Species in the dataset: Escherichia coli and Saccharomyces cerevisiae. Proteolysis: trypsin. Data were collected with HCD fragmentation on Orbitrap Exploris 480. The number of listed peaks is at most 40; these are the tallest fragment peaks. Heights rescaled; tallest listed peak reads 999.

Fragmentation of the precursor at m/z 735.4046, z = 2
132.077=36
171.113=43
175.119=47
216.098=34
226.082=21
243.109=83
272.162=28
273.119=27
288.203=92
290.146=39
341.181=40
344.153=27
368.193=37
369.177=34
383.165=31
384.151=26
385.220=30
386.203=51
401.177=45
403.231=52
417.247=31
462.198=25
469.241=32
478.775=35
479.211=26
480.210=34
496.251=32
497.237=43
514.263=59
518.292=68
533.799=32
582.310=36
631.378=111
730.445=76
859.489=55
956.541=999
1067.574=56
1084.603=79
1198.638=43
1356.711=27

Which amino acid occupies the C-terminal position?
Arginine (R).

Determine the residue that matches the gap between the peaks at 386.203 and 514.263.
The separation is 128.060, consistent with glutamine (Q) at residue mass 128.059.

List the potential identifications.
1) IGTNQPEVLTEIR: very high

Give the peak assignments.
b(2) at 171.11 | y(1) at 175.12 | int TN at 216.10 | int NQ at 243.11 | b(3) at 272.16 | int GTN at 273.12 | y(2) at 288.20 | b(4)-H2O at 368.19 | b(4)-NH3 at 369.18 | b(4) at 386.20 | int GTNQ at 401.18 | y(3) at 417.25 | y(8)++ at 478.78 | b(5)-H2O at 496.25 | b(5)-NH3 at 497.24 | b(5) at 514.26 | y(4) at 518.29 | y(9)-H2O++ at 533.80 | y(5) at 631.38 | y(6) at 730.45 | y(7) at 859.49 | y(8) at 956.54 | y(9)-NH3 at 1067.57 | y(9) at 1084.60 | y(10) at 1198.64 | y(12) at 1356.71

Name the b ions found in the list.
b2, b3, b4 and b5.

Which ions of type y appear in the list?
y1, y2, y3, y4, y5, y6, y7, y8, y9, y10 and y12.

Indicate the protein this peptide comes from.
Quinone-dependent D-lactate dehydrogenase (dld, P06149, Escherichia coli), residues 281 to 293.